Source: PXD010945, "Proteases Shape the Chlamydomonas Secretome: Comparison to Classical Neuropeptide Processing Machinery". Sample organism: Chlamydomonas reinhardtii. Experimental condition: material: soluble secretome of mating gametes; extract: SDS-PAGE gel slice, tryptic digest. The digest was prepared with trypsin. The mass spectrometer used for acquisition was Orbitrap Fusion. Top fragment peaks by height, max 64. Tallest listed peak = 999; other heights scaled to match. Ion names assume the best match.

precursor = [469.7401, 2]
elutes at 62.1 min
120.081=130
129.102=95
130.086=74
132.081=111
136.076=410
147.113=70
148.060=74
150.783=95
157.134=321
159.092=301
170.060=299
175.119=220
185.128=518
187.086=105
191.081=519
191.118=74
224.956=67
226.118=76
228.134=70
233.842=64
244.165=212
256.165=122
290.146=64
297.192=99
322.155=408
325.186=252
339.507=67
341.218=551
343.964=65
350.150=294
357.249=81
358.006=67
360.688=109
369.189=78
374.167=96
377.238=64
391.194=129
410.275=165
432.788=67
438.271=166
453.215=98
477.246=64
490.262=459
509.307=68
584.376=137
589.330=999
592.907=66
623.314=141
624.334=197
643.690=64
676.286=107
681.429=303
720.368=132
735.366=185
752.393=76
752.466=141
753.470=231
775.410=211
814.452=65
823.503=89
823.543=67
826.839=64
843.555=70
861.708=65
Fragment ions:
136.076: immonium Y
159.092: immonium W
175.119: y1
290.146: y2
322.155: a2
350.150: b2
374.167: y3-NH3
391.194: y3
490.262: y4
589.330: y5
775.410: y6
Possible identities: {"YWVVTDR": "high"}
PTMs: none
Calculated mass: 937.4658 Da
Error: -0.1 ppm
Explained intensity: 33%
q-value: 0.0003